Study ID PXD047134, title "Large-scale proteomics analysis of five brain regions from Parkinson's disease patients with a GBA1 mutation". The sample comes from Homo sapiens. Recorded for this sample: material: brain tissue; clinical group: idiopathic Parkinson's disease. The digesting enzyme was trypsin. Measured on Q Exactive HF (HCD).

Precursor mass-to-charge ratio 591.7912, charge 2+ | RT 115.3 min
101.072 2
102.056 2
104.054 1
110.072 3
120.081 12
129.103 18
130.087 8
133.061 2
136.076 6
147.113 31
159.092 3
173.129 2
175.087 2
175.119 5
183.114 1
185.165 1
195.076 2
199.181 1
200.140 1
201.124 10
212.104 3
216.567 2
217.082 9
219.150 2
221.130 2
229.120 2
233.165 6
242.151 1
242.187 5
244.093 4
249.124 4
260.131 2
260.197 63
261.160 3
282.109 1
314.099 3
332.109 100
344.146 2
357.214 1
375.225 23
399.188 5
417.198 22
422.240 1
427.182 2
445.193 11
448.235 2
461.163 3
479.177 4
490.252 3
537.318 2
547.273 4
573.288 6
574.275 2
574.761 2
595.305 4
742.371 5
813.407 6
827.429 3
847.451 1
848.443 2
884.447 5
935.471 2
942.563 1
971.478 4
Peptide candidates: {"NPSAAFFCVAR": "90%"}
Formula: C53H79N15O14S | Precursor mass error: +2.3 ppm | Explained intensity: 11% | Taxon: Homo sapiens | Observed mass: 1181.568 Da
Peak assignments:
101.072 2 ?
102.056 2 ?
104.054 1 ?
110.072 3 ?
120.081 12 imm F
129.103 18 ?
130.087 8 ?
133.061 2 ?
136.076 6 ?
147.113 31 ?
159.092 3 ?
173.129 2 ?
175.087 2 ?
175.119 5 y1
183.114 1 ?
185.165 1 ?
195.076 2 b2-17
199.181 1 ?
200.140 1 ?
201.124 10 ?
212.104 3 b2
216.567 2 ?
217.082 9 ?
219.150 2 ?
221.130 2 ?
229.120 2 ?
233.165 6 ?
242.151 1 ?
242.187 5 ?
244.093 4 ?
249.124 4 ?
260.131 2 ?
260.197 63 ?
261.160 3 ?
282.109 1 b3-17
314.099 3 ?
332.109 100 ?
344.146 2 ?
357.214 1 ?
375.225 23 ?
399.188 5 ?
417.198 22 ?
422.240 1 ?
427.182 2 ?
445.193 11 ?
448.235 2 y4
461.163 3 ?
479.177 4 ?
490.252 3 ?
537.318 2 ?
547.273 4 ?
573.288 6 ?
574.275 2 ?
574.761 2 ?
595.305 4 y5
742.371 5 y6
813.407 6 y7
827.429 3 ?
847.451 1 ?
848.443 2 ?
884.447 5 y8
935.471 2 ?
942.563 1 ?
971.478 4 y9